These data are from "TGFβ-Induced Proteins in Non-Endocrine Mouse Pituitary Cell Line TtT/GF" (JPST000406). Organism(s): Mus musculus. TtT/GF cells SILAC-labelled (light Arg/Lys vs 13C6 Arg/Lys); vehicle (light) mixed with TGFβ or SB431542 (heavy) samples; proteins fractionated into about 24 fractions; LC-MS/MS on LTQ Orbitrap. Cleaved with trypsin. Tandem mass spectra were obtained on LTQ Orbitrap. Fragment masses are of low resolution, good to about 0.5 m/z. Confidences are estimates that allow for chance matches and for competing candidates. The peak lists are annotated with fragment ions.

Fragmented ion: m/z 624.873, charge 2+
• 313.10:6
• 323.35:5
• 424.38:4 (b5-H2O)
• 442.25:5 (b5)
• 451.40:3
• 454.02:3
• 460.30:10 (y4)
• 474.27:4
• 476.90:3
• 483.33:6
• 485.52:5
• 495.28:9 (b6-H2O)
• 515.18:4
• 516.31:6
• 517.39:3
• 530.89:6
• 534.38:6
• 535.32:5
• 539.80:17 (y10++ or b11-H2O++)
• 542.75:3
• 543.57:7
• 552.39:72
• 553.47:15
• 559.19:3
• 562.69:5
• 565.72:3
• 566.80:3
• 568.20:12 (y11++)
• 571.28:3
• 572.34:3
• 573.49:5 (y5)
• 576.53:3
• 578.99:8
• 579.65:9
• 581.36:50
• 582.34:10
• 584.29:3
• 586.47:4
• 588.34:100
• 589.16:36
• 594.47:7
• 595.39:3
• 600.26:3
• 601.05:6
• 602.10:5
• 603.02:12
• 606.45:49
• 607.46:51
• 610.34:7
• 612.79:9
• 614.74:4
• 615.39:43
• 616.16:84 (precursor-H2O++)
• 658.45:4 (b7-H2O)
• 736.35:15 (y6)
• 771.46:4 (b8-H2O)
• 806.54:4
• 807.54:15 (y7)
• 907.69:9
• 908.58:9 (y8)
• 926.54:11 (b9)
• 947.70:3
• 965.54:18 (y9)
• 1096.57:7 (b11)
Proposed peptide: LGLGTAYIHGIK(+6.02)
Posterior probability: 99%
Modifications: a heavy SILAC label on K12; Monoisotopic mass: 1247.7333 Da; Cleavages seen: 9 of 11; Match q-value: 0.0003; From protein: Dolichol-phosphate mannosyltransferase subunit 1 (Dpm1, O70152); Protein positions: 96-107; Organism: Mus musculus